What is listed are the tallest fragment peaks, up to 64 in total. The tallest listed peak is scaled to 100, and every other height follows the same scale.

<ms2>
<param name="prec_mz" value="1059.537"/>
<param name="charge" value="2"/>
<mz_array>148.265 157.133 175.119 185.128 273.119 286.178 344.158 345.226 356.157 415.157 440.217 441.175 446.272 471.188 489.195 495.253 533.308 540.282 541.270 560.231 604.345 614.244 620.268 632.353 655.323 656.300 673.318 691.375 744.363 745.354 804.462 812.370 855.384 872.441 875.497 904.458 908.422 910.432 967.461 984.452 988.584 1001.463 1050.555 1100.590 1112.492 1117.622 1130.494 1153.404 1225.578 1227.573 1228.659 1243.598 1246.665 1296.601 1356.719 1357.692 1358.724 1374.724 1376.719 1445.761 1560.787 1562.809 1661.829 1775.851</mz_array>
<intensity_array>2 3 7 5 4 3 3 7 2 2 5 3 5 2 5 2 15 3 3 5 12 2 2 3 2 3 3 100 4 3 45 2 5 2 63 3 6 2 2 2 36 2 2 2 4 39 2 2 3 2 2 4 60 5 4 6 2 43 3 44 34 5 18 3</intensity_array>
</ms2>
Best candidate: LATGNTDAQEELAISASTGLR, probability 99%
Monoisotopic mass: 2117.0600 Da | Explained intensity: 91% | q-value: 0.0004 | From protein: Phage tail protein (HWQ14_08370, A0A7H8UCV9) | Taxon: Enterobacter cloacae
Identified fragments: 157.13 [a2]; 175.12 [y1]; 185.13 [b2]; 273.12 [internal-TGN]; 286.18 [b3]; 344.16 [internal-ATGN]; 345.23 [y3]; 440.22 [b5-NH3]; 446.27 [y4]; 533.31 [y5]; 540.28 [b6-H2O]; 541.27 [b6-NH3]; 604.35 [y6]; 656.30 [b7-NH3]; 673.32 [b7]; 691.38 [y7]; 744.36 [b8]; 804.46 [y8]; 855.38 [b9-NH3]; 875.50 [y9]; 908.42 [y18-NH3^2]; 967.46 [y19^2]; 988.58 [y10]; 1001.46 [b10]; 1100.59 [y11-NH3]; 1112.49 [b11-H2O]; 1117.62 [y11]; 1130.49 [b11]; 1225.58 [b12-H2O]; 1228.66 [y12-H2O]; 1243.60 [b12]; 1246.67 [y12]; 1296.60 [b13-H2O]; 1356.72 [y13-H2O]; 1357.69 [y13-NH3]; 1374.72 [y13]; 1445.76 [y14]; 1560.79 [y15]; 1661.83 [y16]; 1775.85 [y17]

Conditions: The biological source of the sample is Enterobacter cloacae. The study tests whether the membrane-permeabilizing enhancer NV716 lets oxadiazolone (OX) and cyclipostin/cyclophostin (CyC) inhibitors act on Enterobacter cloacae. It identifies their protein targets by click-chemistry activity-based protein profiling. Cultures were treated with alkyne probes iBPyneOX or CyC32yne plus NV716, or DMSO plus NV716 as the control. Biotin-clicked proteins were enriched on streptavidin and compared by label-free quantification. Recorded for this sample: strain: ATCC 23355; material: cell lysate; extract: streptavidin enrichment of click-labelled proteins. Digestion was done with trypsin. Acquisition was done on Q Exactive Plus. Fragment m/z values are singly charged equivalents where a charge could be assigned, and as recorded otherwise.